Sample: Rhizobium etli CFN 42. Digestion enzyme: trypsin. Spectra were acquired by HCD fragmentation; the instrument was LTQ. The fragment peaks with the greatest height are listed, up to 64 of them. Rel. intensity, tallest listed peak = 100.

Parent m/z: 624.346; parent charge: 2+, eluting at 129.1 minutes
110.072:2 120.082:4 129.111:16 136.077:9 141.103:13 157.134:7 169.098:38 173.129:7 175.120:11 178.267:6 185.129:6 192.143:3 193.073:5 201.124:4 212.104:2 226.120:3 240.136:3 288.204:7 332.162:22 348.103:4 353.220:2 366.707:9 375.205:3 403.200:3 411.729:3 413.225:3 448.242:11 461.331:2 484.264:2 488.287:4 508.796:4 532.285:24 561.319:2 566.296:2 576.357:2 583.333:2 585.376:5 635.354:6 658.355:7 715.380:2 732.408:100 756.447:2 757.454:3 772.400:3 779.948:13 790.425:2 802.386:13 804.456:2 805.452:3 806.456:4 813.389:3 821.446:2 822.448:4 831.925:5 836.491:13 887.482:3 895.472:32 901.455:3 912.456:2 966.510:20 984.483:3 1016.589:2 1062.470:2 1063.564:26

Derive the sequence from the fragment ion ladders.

Since the precursor at m/z 624.346 has charge 2+, its neutral mass is 1246.677 Da.

y ions read from the C-terminal end; the starting point is water plus a proton (19.018):
y1 175.120: +156.102 = R
y2 288.204: +113.084 = L/I
y4 488.287: +200.083 = a gap, perhaps A + E
y5 635.354: +147.067 = F
y6 732.408: +97.054 = P
y7 895.472: +163.064 = Y
y8 966.510: +71.038 = A
y9 1063.564: +97.054 = P
From the final y ion to the whole peptide (MH+): 184.12 = a gap, perhaps A + L/I

Take a proton (1.007) as the start and read the b series from the N-terminus:
b2 185.129: +184.122 = a gap, perhaps A + L/I
b4 353.220: +168.091 = a gap, perhaps A + P

Putting the steps together: [gap 184.122]PAYPF[gap 200.083]LR. This is not a full sequence. Leu and Ile weigh the same, so both are written L.

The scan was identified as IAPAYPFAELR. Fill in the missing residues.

The gap of 184.122 is IA, calculated 184.121.
The gap of 200.083 is AE, calculated 200.080.
The peptide's calculated mass is 1246.671 Da.

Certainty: 99%
Ions assigned:
- 175.120: y(1)
- 288.204: y(2)
- 488.287: y(4)
- 635.354: y(5)
- 732.408: y(6)
- 366.707: y(6)++
- 895.472: y(7)
- 448.242: y(7)++
- 966.510: y(8)
- 1063.564: y(9)
- 532.285: y(9)++
- 185.129: b(2)
- 353.220: b(4)
- 715.380: y(6)-NH3
- 157.134: a(2)
- 141.103: internal AP-CO
- 169.098: internal AP
- 240.136: internal APA
- 332.162: internal PAY
- 403.200: internal APAY
- 120.082: imm(F)
- 136.077: imm(Y)